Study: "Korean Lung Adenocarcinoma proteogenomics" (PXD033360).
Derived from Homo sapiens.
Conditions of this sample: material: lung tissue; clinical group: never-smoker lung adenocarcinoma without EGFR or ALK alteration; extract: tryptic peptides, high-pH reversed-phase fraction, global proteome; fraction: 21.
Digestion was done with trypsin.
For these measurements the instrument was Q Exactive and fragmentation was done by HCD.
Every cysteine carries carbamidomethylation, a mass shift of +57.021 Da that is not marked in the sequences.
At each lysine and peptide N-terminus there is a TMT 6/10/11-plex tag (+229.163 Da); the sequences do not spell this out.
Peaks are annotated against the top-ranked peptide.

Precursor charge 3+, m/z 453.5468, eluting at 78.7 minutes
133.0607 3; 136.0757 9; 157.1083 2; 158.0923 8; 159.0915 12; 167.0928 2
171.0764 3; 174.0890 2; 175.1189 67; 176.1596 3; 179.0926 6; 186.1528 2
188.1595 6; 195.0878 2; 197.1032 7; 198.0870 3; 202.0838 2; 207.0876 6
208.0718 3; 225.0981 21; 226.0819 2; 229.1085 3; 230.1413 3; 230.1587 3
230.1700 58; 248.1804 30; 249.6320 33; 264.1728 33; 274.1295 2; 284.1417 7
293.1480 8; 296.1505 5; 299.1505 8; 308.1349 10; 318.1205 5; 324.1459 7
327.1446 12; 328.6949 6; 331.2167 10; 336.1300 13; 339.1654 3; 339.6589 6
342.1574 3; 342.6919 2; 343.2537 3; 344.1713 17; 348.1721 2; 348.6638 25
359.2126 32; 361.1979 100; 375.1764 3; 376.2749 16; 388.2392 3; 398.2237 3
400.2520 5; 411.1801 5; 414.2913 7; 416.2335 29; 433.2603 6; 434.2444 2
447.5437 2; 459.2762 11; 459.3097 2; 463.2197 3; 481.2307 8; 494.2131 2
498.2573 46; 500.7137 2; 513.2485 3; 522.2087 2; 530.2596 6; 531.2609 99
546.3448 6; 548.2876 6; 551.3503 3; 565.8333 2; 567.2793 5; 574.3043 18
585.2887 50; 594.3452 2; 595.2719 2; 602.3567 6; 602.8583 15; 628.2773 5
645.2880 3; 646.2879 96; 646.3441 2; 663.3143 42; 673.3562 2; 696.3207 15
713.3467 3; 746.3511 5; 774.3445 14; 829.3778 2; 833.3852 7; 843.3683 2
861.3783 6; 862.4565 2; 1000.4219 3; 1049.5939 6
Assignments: 175.12 y_1 +R, 361.20 y_2 +W, 498.26 y_3 +H, 249.63 y_3++, 585.29 y_4 +S, 293.15 y_4++, 713.35 y_5 +Q, 1000.42 y_8 +GDD, 500.71 y_8++, 359.21 b_1 +E, 416.23 b_2 +G, 531.26 b_3 +D, 646.29 b_4 +D, 774.34 b_5 +Q, 861.38 b_6 +S, 157.11 y_1-H2O, 158.09 y_1-NH3, 344.17 y_2-NH3, 481.23 y_3-NH3, 567.28 y_4-H2O, 284.14 y_4-H2O++, 696.32 y_5-NH3, 348.17 y_5-H2O++, 348.66 y_5-NH3++, 398.22 b_2-H2O, 513.25 b_3-H2O, 628.28 b_4-H2O, 843.37 b_6-H2O, 331.22 a_1, 388.24 a_2, 746.35 a_5, 833.39 a_6, 447.54 parent-H2O+++, 197.10 int(SH-CO), 207.09 int(SH-H2O), 225.10 int(SH), 296.15 int(HW-CO), 324.15 int(HW), 411.18 int(SHW), 159.09 immonium W, 230.17 whole tag
Top hit: EGDDQSHWR
Conf.: confident, 99%
Next best: none close
Calculated mass: 1357.6214 Da | Error: -2.1 ppm | Cleavages seen: 8 of 8 | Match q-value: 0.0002 | Taxon: Homo sapiens | Measured neutral mass: 1357.619 Da | Residues the ladder does not order: none